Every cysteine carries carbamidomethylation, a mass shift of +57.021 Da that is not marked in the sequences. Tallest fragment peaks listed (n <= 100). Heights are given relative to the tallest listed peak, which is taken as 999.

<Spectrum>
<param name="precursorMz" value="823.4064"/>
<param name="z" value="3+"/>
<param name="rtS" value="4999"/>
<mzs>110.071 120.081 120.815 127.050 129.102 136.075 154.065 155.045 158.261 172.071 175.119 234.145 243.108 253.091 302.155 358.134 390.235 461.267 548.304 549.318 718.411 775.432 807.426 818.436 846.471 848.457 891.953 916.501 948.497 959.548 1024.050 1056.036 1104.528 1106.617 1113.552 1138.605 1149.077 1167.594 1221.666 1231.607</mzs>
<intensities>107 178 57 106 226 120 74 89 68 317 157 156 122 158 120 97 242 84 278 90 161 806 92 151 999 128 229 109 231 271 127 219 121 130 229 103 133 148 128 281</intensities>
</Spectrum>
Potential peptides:
#1 GNADSQLM(+15.99)NTAKDFLAGGISAGVSK - 0.99
Mods: oxidation on M8; Calculated mass: 2467.2013 Da; Cleavages seen: 16 of 24; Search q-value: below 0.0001; From protein: ADP/ATP translocase (TGME49_249900, A0A125YLS6); Observed mass: 2467.197 Da
Peaks accounted for: y2 = 234.145; y4 = 390.235; y5 = 461.267; y6 = 548.304; y8 = 718.411; y9 = 775.432; y10 = 846.471; y11 = 959.548; y12 = 1106.617; y13 = 1221.666; y17²⁺ = 818.436; y18²⁺ = 891.953; y19²⁺ = 948.497; y21²⁺ = 1056.036; y22²⁺ = 1113.552; y23²⁺ = 1149.077; b2 = 172.071; b3 = 243.108; b4 = 358.134; y1-H2O = 129.102; y19-CH4SO²⁺ = 916.501; b2-NH3 = 155.045; imm(F) = 120.081

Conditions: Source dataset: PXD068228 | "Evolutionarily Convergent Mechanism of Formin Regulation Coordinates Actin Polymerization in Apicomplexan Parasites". Material from Toxoplasma gondii ME49 was analysed. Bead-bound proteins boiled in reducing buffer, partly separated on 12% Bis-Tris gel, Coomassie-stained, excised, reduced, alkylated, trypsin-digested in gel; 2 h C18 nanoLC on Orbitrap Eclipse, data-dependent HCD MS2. Peptides were produced with trypsin as the protease. MS instrument: Orbitrap Eclipse.